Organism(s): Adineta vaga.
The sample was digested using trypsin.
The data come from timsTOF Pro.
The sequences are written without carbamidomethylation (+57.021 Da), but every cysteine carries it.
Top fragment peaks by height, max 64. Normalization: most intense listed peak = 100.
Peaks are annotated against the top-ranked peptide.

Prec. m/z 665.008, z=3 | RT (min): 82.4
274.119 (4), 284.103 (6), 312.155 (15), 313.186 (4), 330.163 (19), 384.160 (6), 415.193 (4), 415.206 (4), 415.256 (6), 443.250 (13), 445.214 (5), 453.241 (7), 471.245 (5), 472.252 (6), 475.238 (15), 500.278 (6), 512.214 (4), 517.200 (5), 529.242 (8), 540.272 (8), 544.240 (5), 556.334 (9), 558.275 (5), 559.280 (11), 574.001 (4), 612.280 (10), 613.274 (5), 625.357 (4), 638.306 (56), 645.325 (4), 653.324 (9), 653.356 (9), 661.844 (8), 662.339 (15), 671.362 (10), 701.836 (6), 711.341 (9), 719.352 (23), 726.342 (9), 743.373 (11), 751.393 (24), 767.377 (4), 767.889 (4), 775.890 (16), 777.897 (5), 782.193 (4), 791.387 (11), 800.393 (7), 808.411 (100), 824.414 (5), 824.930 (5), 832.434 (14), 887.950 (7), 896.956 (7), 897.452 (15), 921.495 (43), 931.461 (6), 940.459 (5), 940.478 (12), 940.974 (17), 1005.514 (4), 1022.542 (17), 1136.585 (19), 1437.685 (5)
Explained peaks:
y3 +YHR 475.238
y4 +Y 638.306
y5 +I 751.393
y6 +G 808.411
y7 +L 921.495
y8 +T 1022.542
y9 +N 1136.585
y10++ +W 661.844
y11 +D 1437.685
y11++ 719.352
y12++ +L 775.890
y13++ +L 832.434
y14++ +E 896.956
y15++ +S 940.478
b3 +LSE 330.163
b4 +L 443.250
b5 +L 556.334
b6 +D 671.362
y6-NH3 791.387
y8-NH3 1005.514
y10-NH3++ 653.324
y12-NH3++ 767.377
y14-H2O++ 887.950
y15-H2O++ 931.461
b3-H2O 312.155
b6-H2O 653.356
a4 415.256
int(ELLD) 471.245
int(LDWN) 529.242
y15++ iso1 940.974
Candidates, best first: {"LSELLDWNTLGIYYHR": 0.99}
PTMs: none; Theoretical neutral mass: 1992.0105 Da; Share of listed intensity explained: 70%; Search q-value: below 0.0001; Observed mass: 1992.002 Da; Order taken from the database: Y14-R16